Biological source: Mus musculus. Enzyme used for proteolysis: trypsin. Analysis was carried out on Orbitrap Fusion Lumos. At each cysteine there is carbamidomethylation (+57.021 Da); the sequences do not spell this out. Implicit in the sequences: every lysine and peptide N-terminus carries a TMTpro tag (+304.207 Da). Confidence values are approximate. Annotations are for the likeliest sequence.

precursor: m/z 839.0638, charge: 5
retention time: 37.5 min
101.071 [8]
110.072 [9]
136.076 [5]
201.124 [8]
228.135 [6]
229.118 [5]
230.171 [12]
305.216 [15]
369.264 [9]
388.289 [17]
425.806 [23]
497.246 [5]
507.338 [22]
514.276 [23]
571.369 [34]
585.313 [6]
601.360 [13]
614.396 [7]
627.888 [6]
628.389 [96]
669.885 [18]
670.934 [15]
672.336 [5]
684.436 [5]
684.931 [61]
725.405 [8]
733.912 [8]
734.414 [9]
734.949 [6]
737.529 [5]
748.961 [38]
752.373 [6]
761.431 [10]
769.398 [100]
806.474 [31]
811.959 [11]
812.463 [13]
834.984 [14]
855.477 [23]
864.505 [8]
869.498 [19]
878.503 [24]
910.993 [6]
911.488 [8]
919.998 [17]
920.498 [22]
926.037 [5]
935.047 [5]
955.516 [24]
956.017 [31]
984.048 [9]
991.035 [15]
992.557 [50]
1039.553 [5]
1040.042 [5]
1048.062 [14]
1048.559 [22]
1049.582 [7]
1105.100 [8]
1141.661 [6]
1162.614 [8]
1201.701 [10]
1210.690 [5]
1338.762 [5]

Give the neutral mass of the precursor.
With 1.00728 as the proton mass, (m/z − 1.00728) × 5 = 4190.283 Da.

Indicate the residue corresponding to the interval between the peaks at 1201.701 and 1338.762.
The two peaks differ by 137.061; this matches histidine (H), residue mass 137.059.

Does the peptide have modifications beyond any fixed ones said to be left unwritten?
No reportable modification.

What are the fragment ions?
[(514.276, "y5"), (585.313, "y6"), (769.398, "y8"), (1201.701, "y9"), (601.360, "y9^2"), (1338.762, "y10"), (669.885, "y10^2"), (733.912, "y11^2"), (811.959, "y13^2"), (855.477, "y14^2"), (919.998, "y15^2"), (955.516, "y16^2"), (991.035, "y17^2"), (1048.062, "y18^2"), (369.264, "b1^2"), (425.806, "b2^2"), (507.338, "b3^2"), (571.369, "b4^2"), (628.389, "b5^2"), (684.931, "b6^2"), (748.961, "b7^2"), (806.474, "b8^2"), (834.984, "b9^2"), (878.503, "b10^2"), (935.047, "b11^2"), (992.557, "b12^2"), (497.246, "y5-NH3"), (752.373, "y8-NH3"), (725.405, "y11-NH3^2"), (910.993, "y15-H2O^2"), (911.488, "y15-NH3^2"), (869.498, "b10-H2O^2"), (926.037, "b11-H2O^2"), (984.048, "b12-NH3^2"), (201.124, "int SL"), (228.135, "int NI"), (229.118, "int LD"), (101.071, "imm. Q"), (110.072, "imm. H"), (136.076, "imm. Y"), (305.216, "intact tag"), (734.414, "y11^2 iso1"), (812.463, "y13^2 iso1"), (920.498, "y15^2 iso1"), (956.017, "y16^2 iso1"), (1048.559, "y18^2 iso1")]

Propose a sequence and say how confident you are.
1. KIYQNIQDGSLDLNAAESGVQHKPSAPQGGR (prob. 99%)

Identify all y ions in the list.
y5, y6, y8, y9, y10, y11, y13, y14, y15, y16, y17 and y18.

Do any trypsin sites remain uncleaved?
The enzyme failed to cut after K1, giving a count of 1.

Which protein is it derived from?
Ras-related protein Rab-14 (Rab14, Q91V41), residues 171 to 201.

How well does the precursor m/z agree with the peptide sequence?
Referenced to the computed m/z of 839.0604, the error is +4.1 ppm.